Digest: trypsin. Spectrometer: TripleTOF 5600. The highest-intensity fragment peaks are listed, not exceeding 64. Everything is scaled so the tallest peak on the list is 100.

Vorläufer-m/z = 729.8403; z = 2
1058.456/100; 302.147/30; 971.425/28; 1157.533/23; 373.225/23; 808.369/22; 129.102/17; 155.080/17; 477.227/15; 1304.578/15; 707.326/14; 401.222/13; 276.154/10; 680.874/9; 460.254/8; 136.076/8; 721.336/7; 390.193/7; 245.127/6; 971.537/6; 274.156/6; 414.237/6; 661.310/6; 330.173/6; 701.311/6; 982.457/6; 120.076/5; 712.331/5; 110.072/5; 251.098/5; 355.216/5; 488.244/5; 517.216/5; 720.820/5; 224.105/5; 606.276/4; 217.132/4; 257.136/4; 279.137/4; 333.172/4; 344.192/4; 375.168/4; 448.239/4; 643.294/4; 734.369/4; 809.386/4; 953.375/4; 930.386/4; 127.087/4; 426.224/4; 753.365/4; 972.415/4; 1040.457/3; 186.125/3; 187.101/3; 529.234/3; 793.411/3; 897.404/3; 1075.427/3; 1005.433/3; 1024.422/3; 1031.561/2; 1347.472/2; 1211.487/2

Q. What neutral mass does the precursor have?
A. Taking the proton mass 1.00728 off the m/z and then multiplying by 2 gives 1457.666 Da.

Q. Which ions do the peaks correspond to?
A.
mz,ion
276.154,y2 +KE
333.172,y3 +G
390.193,y4 +G
477.227,y5 +S
606.276,y6 +E
707.326,y7 +T
808.369,y8 +T
971.425,y9 +Y
1058.456,y10 +S
1157.533,y11 +V
1304.578,y12 +F
155.080,b2 +GP
302.147,b3 +F
401.222,b4 +V
488.244,b5 +S
982.457,b9
1040.457,y10-H2O
127.087,a2
274.156,a3
460.254,a5
720.820,parent-H2O^2
721.336,parent-NH3^2
217.132,int PF-CO
245.127,int PF
330.173,int SGGK
344.192,int PFV
136.076,imm(Y)

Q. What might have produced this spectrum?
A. GPFVSYTTESGGKE
Confidence in the match: very high

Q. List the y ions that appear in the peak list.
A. y2, y3, y4, y5, y6, y7, y8, y9, y10, y11 and y12.

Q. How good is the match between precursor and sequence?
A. The expected m/z is 729.8410, making the error -1.0 ppm.